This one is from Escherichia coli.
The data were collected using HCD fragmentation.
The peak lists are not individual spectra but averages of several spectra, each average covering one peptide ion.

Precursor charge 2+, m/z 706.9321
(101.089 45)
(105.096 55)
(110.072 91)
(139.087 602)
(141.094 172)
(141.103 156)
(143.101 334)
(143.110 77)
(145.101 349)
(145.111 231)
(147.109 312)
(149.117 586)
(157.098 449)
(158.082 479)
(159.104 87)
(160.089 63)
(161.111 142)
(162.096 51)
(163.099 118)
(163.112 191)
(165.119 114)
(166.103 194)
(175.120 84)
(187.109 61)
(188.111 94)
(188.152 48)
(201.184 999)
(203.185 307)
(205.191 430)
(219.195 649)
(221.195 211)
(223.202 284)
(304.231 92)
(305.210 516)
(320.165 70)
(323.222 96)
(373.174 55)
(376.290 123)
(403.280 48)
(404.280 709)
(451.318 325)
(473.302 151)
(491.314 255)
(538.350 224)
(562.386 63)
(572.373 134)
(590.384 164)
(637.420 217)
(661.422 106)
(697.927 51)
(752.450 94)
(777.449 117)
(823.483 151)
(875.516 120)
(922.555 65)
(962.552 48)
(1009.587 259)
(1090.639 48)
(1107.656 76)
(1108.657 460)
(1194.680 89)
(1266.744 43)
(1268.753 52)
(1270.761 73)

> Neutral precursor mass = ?
1411.850 Da, the result of (m/z minus 1.00728) times 2.

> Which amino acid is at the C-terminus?
Residue: lysine (K).

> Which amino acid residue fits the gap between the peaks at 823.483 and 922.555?
The spacing comes out at 99.072. That corresponds to valine (V), residue mass 99.068.

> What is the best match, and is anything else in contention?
{"[iTRAQ8plex]-VSVADVSK[iTRAQ8plex]": "secure"}

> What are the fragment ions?
451.32 = y1, 538.35 = y2, 637.42 = y3, 752.45 = y4, 823.48 = y5, 922.56 = y6, 1009.59 = y7, 404.28 = b1, 491.31 = b2, 590.38 = b3, 661.42 = b4, 875.52 = b6, 962.55 = b7, 473.30 = b2-H2O, 572.37 = b3-H2O, 376.29 = a1, 562.39 = a3, 697.93 = prec-H2O^2+, 373.17 = int(SVAD), 305.21 = tag ion

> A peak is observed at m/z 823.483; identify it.
mz=823.483; ion=y5; description=the last 5 residues (ADVSK), charge 1+

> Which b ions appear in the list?
b1, b2, b3, b4, b6 and b7.

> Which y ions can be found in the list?
y1, y2, y3, y4, y5, y6 and y7.